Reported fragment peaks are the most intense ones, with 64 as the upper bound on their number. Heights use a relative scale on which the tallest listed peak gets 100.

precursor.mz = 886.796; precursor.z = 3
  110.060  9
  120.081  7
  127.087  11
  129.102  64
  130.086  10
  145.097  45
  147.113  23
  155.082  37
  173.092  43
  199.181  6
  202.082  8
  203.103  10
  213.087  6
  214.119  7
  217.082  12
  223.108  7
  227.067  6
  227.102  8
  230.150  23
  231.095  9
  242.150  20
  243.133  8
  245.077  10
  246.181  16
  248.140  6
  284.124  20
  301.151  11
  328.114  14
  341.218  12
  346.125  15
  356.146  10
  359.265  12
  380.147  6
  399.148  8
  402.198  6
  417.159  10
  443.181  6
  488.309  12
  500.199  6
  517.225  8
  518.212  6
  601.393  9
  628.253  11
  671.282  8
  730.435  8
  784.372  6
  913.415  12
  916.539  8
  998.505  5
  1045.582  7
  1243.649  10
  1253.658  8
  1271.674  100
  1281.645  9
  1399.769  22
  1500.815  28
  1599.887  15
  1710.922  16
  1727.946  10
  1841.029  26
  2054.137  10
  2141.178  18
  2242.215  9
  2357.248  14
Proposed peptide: ATEDTSNVLQVTKPEESVEIELVK
Chance of being right: 99%
Monoisotopic mass: 2657.3647 Da; Share of listed intensity explained: 85%; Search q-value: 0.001; Measured neutral mass: 2657.366 Da; Order not shown by the fragments: A1-T2, N7-V8, P14-E15, S17-V18
Explained peaks:
147.113  y_1+
246.181  y_2+
359.265  y_3+
488.309  y_4+
601.393  y_5+
730.435  y_6+
916.539  y_8+
1045.582  y_9+
1271.674  y_11+
1399.769  y_12+
1500.815  y_13+
1599.887  y_14+
1727.946  y_15+
1841.029  y_16+
2054.137  y_18+
2141.178  y_19+
2242.215  y_20+
2357.248  y_21+
1243.649  y_22++
173.092  b_2+
417.159  b_4+
518.212  b_5+
129.102  y_1-H2O+
130.086  y_1-NH3+
1253.658  y_11-H2O+
1710.922  y_15-NH3+
155.082  b_2-H2O+
284.124  b_3-H2O+
399.148  b_4-H2O+
500.199  b_5-H2O+
145.097  a_2+
202.082  internal SN
214.119  internal NV
217.082  internal DT
227.067  internal ED-H2O
227.102  internal PE
230.150  internal TK
242.150  internal LQ
243.133  internal EI
245.077  internal ED
301.151  internal SNV
328.114  internal TED-H2O
341.218  internal VLQ
346.125  internal TED
356.146  internal PEE
402.198  internal TSNV

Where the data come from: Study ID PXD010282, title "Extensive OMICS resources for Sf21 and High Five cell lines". The study's record names Spodoptera frugiperda and Trichoplusia ni. Experimental condition: strain: Sf21; material: cells; extract: tryptic peptides, high pH reversed-phase prefractionated; method: MaxQuant Andromeda peak list, HCD FTMS. Cleaved with trypsin. Fragment m/z values are singly charged equivalents where a charge could be assigned, and as recorded otherwise.